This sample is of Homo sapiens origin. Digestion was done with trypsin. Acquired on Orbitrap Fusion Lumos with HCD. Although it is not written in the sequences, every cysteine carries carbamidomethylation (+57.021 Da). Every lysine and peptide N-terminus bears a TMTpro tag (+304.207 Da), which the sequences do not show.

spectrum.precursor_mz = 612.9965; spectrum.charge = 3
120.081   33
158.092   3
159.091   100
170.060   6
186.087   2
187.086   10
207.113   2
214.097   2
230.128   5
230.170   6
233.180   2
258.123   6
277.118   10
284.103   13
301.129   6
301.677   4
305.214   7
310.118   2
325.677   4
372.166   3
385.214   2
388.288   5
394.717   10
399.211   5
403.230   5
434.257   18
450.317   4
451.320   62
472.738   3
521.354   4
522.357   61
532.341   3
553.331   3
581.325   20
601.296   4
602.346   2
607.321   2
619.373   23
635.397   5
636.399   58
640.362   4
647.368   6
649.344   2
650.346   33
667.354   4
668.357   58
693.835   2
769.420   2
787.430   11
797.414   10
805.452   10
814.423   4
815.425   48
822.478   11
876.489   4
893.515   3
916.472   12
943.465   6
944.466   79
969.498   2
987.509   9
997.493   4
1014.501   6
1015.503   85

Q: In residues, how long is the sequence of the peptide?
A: It contains 10 residues.

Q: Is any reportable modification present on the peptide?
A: The answer is no.

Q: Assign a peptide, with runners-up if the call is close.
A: EFSFEAWNAK
Estimated probability: 99%

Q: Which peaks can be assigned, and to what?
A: 120.08 Imm-F, 158.09 int. NA-CO, 159.09 Imm-W, 186.09 int. NA, 230.13 int. AW-CO, 258.12 int. AW, 277.12 int. FE, 301.13 int. WN, 305.21 cleaved tag, 372.17 int. AWN, 403.23 y4-NH3²⁺, 434.26 b1, 451.32 y1, 522.36 y2, 553.33 a2, 581.33 b2, 607.32 precursor-NH3³⁺, 619.37 y3-NH3, 636.40 y3, 640.36 a3, 650.35 b3-H2O, 668.36 b3, 787.43 a4, 797.41 b4-H2O, 805.45 y4-NH3, 815.43 b4, 822.48 y4, 876.49 y5-NH3, 893.52 y5, 916.47 a5, 944.47 b5, 987.51 a6, 997.49 b6-H2O, 1015.50 b6

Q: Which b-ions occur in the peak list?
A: b1, b2, b3, b4, b5 and b6.

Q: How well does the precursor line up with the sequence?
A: The error is -1.4 ppm relative to the theoretical m/z of 612.9974.

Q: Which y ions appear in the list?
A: y1, y2, y3, y4 and y5.